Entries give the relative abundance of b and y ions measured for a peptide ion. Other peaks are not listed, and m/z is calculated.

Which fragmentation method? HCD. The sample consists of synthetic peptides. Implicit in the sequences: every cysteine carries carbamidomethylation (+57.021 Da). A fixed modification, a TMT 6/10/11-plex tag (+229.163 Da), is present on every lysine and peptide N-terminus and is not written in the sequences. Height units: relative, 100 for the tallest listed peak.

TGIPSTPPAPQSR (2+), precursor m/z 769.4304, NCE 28
1037.537	100.0 y10
501.323	69.0 b3
388.239	55.0 b2
752.405	35.0 y7
786.456	19.0 b6
1207.643	17.0 y12
331.218	14.0 b1
487.262	11.0 y4
175.119	9.0 y1
685.408	8.0 b5
1051.599	7.0 b9
655.352	6.0 y6
940.485	6.0 y9
853.453	5.0 y8
1150.621	5.0 y11
427.230	3.0 y8²⁺
262.151	2.0 y2
376.706	2.0 y7²⁺
558.299	2.0 y5
598.376	1.0 b4

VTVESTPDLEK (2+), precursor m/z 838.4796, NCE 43
329.239	100.0 b1
430.286	94.0 b2
376.276	85.0 y1
658.397	61.0 b4
618.402	58.0 y3
830.482	55.0 y5
529.355	38.0 b3
745.429	33.0 b5
505.318	28.0 y2
1058.557	13.0 b8
846.477	12.0 b6
1018.562	10.0 y7
733.429	8.0 y4
674.364	6.0 y10²⁺
931.530	5.0 y6
1147.604	5.0 y8
1347.720	4.0 y10
1246.673	3.0 y9
1300.683	2.0 b10

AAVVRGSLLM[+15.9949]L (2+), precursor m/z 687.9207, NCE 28
622.373	100.0 b10²⁺
548.856	43.0 b9²⁺
279.137	40.0 y2
301.207	37.0 b1
372.244	18.0 b2
471.313	15.0 b3
392.221	13.0 y3
363.745	10.0 b5²⁺
1074.634	10.0 y10
570.381	9.0 b4
492.314	8.0 b8²⁺
1096.704	8.0 b9
435.772	6.0 b7²⁺
726.482	5.0 b5
983.620	3.0 b8
1003.597	3.0 y9
805.460	2.0 y7

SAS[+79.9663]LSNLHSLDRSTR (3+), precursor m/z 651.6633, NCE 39
175.119	100.0 y1
260.154	95.0 y4²⁺
317.202	25.0 b1
519.300	24.0 y4
363.199	21.0 y3
486.254	19.0 y8²⁺
643.334	18.0 y11²⁺
417.725	15.0 y7²⁺
699.876	15.0 y12²⁺
834.443	14.0 y7
388.239	12.0 b2
747.411	10.0 y6
542.797	9.0 y9²⁺
276.167	7.0 y2
374.209	5.0 y6²⁺

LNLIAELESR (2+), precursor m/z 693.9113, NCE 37
262.151	100.0 y2
883.545	55.0 b6
570.381	47.0 b3
683.465	43.0 b4
1044.568	37.0 y9
457.297	34.0 b2
343.254	33.0 b1
175.119	32.0 y1
504.278	32.0 y4
754.502	31.0 b5
704.357	21.0 y6
1125.672	21.0 b8
817.441	19.0 y7
996.629	16.0 b7
930.525	12.0 y8
1212.704	7.0 b9
633.320	5.0 y5
391.194	4.0 y3

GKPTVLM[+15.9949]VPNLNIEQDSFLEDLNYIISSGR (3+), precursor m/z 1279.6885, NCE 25
650.907	100.0 b8²⁺
926.560	73.3 b13²⁺
406.204	65.0 y4
1300.806	55.0 b8
519.289	46.7 y5
1269.130	45.0 y22²⁺
1112.624	43.3 b16²⁺
991.081	41.7 b14²⁺
812.997	38.3 b11²⁺
870.018	33.3 b12²⁺
1266.632	33.3 y11
1137.590	31.7 y10
1229.674	31.7 b18²⁺
1379.717	31.7 y12
632.373	30.0 y6
1286.216	30.0 b19²⁺
1055.111	28.3 b15²⁺
601.373	26.7 b7²⁺
909.479	25.0 y8
1022.563	25.0 y9
1350.738	25.0 b20²⁺
1156.140	20.0 b17²⁺
1408.251	20.0 b21²⁺
1613.817	20.0 y14
795.436	16.7 y7
1716.430	15.0 b26²⁺
319.172	13.3 y3
1464.793	13.3 b22²⁺
756.455	11.7 b10²⁺
1201.738	11.7 b7
232.140	10.0 y2
1603.346	10.0 b24²⁺
1659.888	10.0 b25²⁺
644.450	8.3 b2
941.618	8.3 b5
1054.703	8.3 b6
1521.815	8.3 b23²⁺
1526.785	8.3 y13
1728.844	8.3 y15
1985.945	8.3 y17
527.855	6.7 b6²⁺
471.313	5.0 b5²⁺
928.955	5.0 y16²⁺
175.119	3.3 y1
322.728	3.3 b2²⁺
699.433	3.3 b9²⁺
993.476	3.3 y17²⁺
1511.902	3.3 b10
1624.986	3.3 b11
1050.018	1.7 y18²⁺
1107.040	1.7 y19²⁺
1392.181	1.7 y24²⁺

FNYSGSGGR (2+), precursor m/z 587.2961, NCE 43
491.282	100.0 b2
175.119	81.0 y1
377.239	57.0 b1
797.354	47.0 y8
654.345	43.0 b3
798.398	39.0 b5
520.247	37.0 y6
683.311	30.0 y7
433.215	28.0 y5
741.377	27.0 b4
289.162	18.0 y3
885.430	15.0 b6
376.194	11.0 y4
232.140	8.0 y2
942.452	8.0 b7

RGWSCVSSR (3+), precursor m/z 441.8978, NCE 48
175.119	100.0 y1
349.183	71.0 y3
448.251	44.0 y4
193.639	23.0 b1²⁺
438.721	23.0 b5²⁺
695.314	21.0 y6
262.151	19.0 y2
608.282	18.0 y5
358.706	17.0 b4²⁺
222.150	11.0 b2²⁺
386.271	7.0 b1
443.293	7.0 b2
938.415	6.0 y8
716.404	5.0 b4
315.190	4.0 b3²⁺
488.255	3.0 b6²⁺
629.372	3.0 b3
876.435	2.0 b5
881.393	2.0 y7

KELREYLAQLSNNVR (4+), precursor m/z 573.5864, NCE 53
175.119	100.0 y1
589.305	57.0 y5
358.739	45.0 b2²⁺
329.223	24.0 b4³⁺
415.281	23.0 b3²⁺
702.389	21.0 y6
639.385	20.0 b6²⁺
502.273	19.0 y4
557.853	18.0 b5²⁺
695.927	18.0 b7²⁺
274.187	16.0 y2
372.238	15.0 b5³⁺
493.332	15.0 b4²⁺
587.428	13.0 b1
294.218	12.0 b1²⁺
388.230	12.0 y3
716.471	10.0 b2
901.485	9.0 y8
426.592	8.0 b6³⁺
464.287	6.0 b7³⁺
731.445	6.0 b8²⁺
830.448	6.0 y7
795.474	4.0 b9²⁺
829.555	4.0 b3
1277.762	4.0 b6

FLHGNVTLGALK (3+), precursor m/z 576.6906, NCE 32
617.418	100.0 y4
399.727	91.0 b5²⁺
449.261	42.0 b6²⁺
730.502	40.0 y5
376.276	32.0 y1
831.550	32.0 y6
489.360	31.0 y2
499.785	24.0 b7²⁺
560.397	21.0 y3
584.837	18.0 b9²⁺
342.705	15.0 b4²⁺
627.382	13.0 b3
314.194	10.0 b3²⁺
556.327	9.0 b8²⁺
490.323	8.0 b2
798.446	7.0 b5
620.356	5.0 b10²⁺
684.403	5.0 b4
897.514	3.0 b6
930.619	3.0 y7
998.562	1.0 b7

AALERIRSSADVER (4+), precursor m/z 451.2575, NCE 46
175.119	100.0 y1
372.244	72.0 b2
403.230	46.0 y3
301.207	41.0 b1
467.267	25.0 b11³⁺
518.257	22.0 y4
304.162	18.0 y2
485.328	18.0 b3
385.740	12.0 b5²⁺
614.371	10.0 b4
589.294	7.0 y5
763.358	7.0 y7
347.224	5.0 b7³⁺
676.326	5.0 y6
543.304	4.0 b13³⁺
563.848	4.0 b8²⁺
396.886	2.0 y10³⁺
405.245	2.0 b9³⁺
428.924	2.0 b10³⁺
460.233	2.0 y8²⁺
516.775	2.0 y9²⁺
700.396	2.0 b11²⁺

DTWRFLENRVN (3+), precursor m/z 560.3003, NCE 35
667.852	100.0 y10²⁺
345.197	76.0 b1
589.314	68.0 b7²⁺
394.716	66.0 b4²⁺
502.273	54.0 y4
631.316	50.0 y5
891.468	47.0 y7
524.792	39.0 b6²⁺
446.245	38.0 b2
632.324	38.0 b3
744.400	37.0 y6
646.335	33.0 b8²⁺
133.061	17.0 y1
468.250	12.0 b5²⁺
524.288	10.0 y8²⁺
617.328	10.0 y9²⁺

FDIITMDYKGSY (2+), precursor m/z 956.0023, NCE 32
492.266	100.0 b2
846.456	60.0 y5
605.350	55.0 b3
718.434	43.0 b4
1065.549	38.0 b7
793.439	28.0 b9²⁺
377.239	25.0 b1
1193.571	20.0 y8
683.393	17.0 y4
865.465	17.0 b11²⁺
819.481	16.0 b5
821.949	16.0 b10²⁺
1306.655	15.0 y9
961.483	11.0 y6
1092.523	10.0 y7
1419.739	9.0 y10
950.522	7.0 b6
1534.766	4.0 y11

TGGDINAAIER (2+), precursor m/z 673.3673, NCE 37
673.363	100.0 y6
175.119	14.8 y1
560.288	7.1 b4
929.489	4.3 b8
787.415	4.0 b6
786.447	3.9 y7
1015.517	2.8 y10
1171.616	2.1 b10
331.218	1.6 b1
858.452	1.6 b7
559.320	1.2 y5
388.239	0.9 b2
901.474	0.7 y8